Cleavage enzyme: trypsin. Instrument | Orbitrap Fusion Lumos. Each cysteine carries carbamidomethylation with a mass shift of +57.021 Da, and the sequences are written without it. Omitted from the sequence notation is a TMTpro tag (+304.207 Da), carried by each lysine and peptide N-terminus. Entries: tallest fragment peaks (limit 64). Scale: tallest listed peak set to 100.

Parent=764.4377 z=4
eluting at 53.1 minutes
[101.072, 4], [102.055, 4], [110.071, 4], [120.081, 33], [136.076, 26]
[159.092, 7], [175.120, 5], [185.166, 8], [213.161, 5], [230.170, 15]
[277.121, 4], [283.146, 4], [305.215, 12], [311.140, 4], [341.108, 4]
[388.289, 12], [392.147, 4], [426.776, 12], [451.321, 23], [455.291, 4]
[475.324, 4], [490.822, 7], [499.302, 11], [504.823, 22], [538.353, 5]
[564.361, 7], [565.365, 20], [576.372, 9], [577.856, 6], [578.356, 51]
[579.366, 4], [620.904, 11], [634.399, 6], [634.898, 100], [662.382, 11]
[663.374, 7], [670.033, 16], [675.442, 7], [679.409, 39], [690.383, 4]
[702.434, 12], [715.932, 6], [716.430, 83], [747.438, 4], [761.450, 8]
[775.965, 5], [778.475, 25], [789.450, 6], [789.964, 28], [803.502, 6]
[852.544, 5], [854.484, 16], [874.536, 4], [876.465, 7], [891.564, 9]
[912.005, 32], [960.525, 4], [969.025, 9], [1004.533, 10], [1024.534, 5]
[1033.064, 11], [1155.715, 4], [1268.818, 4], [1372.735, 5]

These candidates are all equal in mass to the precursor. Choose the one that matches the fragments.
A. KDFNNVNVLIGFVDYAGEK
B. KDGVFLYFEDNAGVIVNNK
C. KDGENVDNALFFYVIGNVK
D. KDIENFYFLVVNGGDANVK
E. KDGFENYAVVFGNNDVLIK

Answer B: KDGVFLYFEDNAGVIVNNK. Matched ions (b and y): 3 for A, 19 for B, 4 for C, 3 for D and 6 for E.

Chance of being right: 99%
Interpreted peaks: y1 = 451.321; y2 = 565.365; y3 = 679.409; y4 = 778.475; y5 = 891.564; b2 = 852.544; b2^2+ = 426.776; b3^2+ = 455.291; b4^2+ = 504.823; b5 = 1155.715; b5^2+ = 578.356; b6^2+ = 634.898; b7^2+ = 716.430; b8^2+ = 789.964; b9^2+ = 854.484; b10^2+ = 912.005; b11^2+ = 969.025; b12^2+ = 1004.533; b13^2+ = 1033.064; y3-NH3 = 662.382; y4-NH3 = 761.450; y5-NH3 = 874.536; b13-NH3^2+ = 1024.534; int VI-CO = 185.166; int VI = 213.161; int FE = 277.121; int YF-CO = 283.146; int YF = 311.140; int FED = 392.147; imm E = 102.055; imm F = 120.081; imm Y = 136.076; intact tag = 305.215